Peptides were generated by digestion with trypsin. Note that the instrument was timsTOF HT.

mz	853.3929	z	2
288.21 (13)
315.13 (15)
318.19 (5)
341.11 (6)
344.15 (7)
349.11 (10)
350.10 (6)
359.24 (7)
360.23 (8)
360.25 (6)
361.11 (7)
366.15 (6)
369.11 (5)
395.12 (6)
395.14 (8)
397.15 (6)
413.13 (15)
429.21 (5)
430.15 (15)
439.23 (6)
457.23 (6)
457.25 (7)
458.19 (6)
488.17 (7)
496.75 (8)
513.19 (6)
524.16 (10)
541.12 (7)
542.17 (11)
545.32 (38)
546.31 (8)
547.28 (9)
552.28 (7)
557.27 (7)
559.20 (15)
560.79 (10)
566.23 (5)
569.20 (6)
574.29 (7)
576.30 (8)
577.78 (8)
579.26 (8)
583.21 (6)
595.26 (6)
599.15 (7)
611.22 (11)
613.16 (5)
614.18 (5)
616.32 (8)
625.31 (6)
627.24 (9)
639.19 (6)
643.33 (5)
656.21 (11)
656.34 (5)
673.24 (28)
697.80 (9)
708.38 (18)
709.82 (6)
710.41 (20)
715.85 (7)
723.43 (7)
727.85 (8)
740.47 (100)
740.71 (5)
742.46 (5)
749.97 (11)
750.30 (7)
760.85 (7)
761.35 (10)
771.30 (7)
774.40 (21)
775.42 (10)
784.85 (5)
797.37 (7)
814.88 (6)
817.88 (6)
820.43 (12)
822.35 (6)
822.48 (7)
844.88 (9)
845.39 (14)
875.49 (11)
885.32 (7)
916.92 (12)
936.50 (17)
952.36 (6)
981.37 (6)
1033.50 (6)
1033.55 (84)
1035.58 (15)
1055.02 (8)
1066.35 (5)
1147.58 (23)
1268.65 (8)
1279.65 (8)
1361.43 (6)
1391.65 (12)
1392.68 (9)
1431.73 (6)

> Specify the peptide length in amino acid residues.
14 amino acid residues.

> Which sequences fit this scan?
ANEDENPDLYWALR [0.99]

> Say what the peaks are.
288.21: y2
359.24: y3
545.32: y4
708.38: y5
936.50: y7
1033.55: y8
1147.58: y9
574.29: y9^2+
1391.65: y11
760.85: y12^2+
817.88: y13^2+
315.13: b3
430.15: b4
559.20: b5
673.24: b6
885.32: b8
413.13: b4-NH3
542.17: b5-NH3
656.21: b6-NH3
981.37: b9-NH3
844.88: parent-NH3^2+
761.35: y12^2+ 13C
845.39: parent-NH3^2+ 13C

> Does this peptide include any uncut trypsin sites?
No.